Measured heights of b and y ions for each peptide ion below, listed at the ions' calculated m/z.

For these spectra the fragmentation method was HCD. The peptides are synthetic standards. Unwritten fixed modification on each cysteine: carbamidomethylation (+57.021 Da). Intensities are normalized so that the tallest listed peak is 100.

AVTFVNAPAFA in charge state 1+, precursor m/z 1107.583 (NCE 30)
171.113=7 <b_2>; 237.123=28 <y_2>
272.160=29 <b_3>; 308.160=3 <y_3>
405.213=100 <y_4>; 419.229=43 <b_4>
476.250=28 <y_5>; 518.297=20 <b_5>
632.340=17 <b_6>; 703.377=75 <b_7>

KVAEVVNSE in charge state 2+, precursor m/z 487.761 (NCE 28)
148.060=51 <y_1>; 228.171=6 <b_2>
235.092=100 <y_2>; 349.135=22 <y_3>
428.250=17 <b_4>; 448.204=9 <y_4>
527.319=95 <b_5>; 626.387=89 <b_6>
740.430=57 <b_7>; 827.462=25 <b_8>

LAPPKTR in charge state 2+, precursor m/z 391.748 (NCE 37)
175.119=17 <y_1>; 185.128=7 <b_2>
251.161=31 <y_4²⁺>; 276.167=7 <y_2>
299.687=30 <y_5²⁺>; 404.262=10 <y_3>
501.314=100 <y_4>; 598.367=31 <y_5>

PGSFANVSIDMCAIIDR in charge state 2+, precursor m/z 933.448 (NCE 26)
175.119=14 <y_1>; 574.262=14 <b_6>
673.330=43 <b_7>; 878.422=29 <y_7>
993.449=43 <y_8>; 1106.533=14 <y_9>
1193.565=100 <y_10>; 1292.634=14 <y_11>
1406.677=29 <y_12>

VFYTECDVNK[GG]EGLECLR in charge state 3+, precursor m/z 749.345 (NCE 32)
175.119=24 <y_1>; 247.144=42 <b_2>
288.203=9 <y_2>; 448.234=20 <y_3>
577.276=39 <y_4>; 616.806=7 <y_9²⁺>
690.360=16 <y_5>; 747.382=100 <y_6>
876.424=67 <y_7>; 1000.446=15 <y_15²⁺>
1118.562=23 <y_8>; 1232.605=37 <y_9>
1331.674=9 <y_10>; 1446.701=9 <y_11>